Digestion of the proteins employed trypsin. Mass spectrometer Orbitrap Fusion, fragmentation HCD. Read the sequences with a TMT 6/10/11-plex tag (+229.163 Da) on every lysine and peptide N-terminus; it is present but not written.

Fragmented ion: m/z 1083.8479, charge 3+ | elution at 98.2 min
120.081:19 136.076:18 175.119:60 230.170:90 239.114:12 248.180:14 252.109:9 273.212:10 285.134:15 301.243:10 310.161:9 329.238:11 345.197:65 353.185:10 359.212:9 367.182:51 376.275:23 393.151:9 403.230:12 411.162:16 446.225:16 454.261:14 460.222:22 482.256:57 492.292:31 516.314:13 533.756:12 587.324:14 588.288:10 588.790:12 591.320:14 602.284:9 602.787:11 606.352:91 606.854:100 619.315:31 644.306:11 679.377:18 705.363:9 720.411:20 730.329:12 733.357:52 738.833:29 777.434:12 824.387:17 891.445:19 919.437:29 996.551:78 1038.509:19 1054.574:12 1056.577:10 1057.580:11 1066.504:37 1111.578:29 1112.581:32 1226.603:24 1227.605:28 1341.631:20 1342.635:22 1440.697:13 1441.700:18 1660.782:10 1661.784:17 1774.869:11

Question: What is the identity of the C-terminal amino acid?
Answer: Arginine, i.e. R.

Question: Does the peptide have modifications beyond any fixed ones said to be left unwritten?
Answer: No.

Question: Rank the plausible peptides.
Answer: DHHNWFHTGDLGYVDDDGFIYIVER [99%]

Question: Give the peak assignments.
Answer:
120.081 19 immonium F
136.076 18 immonium Y
175.119 60 y1
230.170 90 intact tag
239.114 12 int HT
248.180 14 none
252.109 9 int HN
273.212 10 none
285.134 15 int FH
301.243 10 none
310.161 9 b3(2+)
329.238 11 none
345.197 65 b1
353.185 10 none
359.212 9 none
367.182 51 b4(2+)
376.275 23 none
393.151 9 none
403.230 12 y3
411.162 16 int HTGD
446.225 16 none
454.261 14 a2
460.222 22 b5(2+)
482.256 57 b2
492.292 31 none
516.314 13 y4
533.756 12 b6(2+)
587.324 14 none
588.288 10 none
588.790 12 none
591.320 14 a3
602.284 9 b7(2+)
602.787 11 b7(2+) iso1
606.352 91 none
606.854 100 none
619.315 31 b3
644.306 11 none
679.377 18 y5
705.363 9 a4
720.411 20 none
730.329 12 none
733.357 52 b4
738.833 29 b10(2+)
777.434 12 none
824.387 17 none
891.445 19 a5
919.437 29 b5
996.551 78 y8
1038.509 19 a6
1054.574 12 none
1056.577 10 none
1057.580 11 none
1066.504 37 b6
1111.578 29 y9
1112.581 32 y9 iso1
1226.603 24 y10
1227.605 28 y10 iso1
1341.631 20 y11
1342.635 22 y11 iso1
1440.697 13 y12
1441.700 18 y12 iso1
1660.782 10 y14
1661.784 17 y14 iso1
1774.869 11 none

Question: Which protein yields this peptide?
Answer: Acyl-CoA synthetase X3 (Acsx3, Q9VDU1), residues 403 to 427.

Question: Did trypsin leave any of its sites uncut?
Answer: No, none.

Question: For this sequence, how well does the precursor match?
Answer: The theoretical value, m/z 1083.8458, yields a relative error of +2.0 ppm.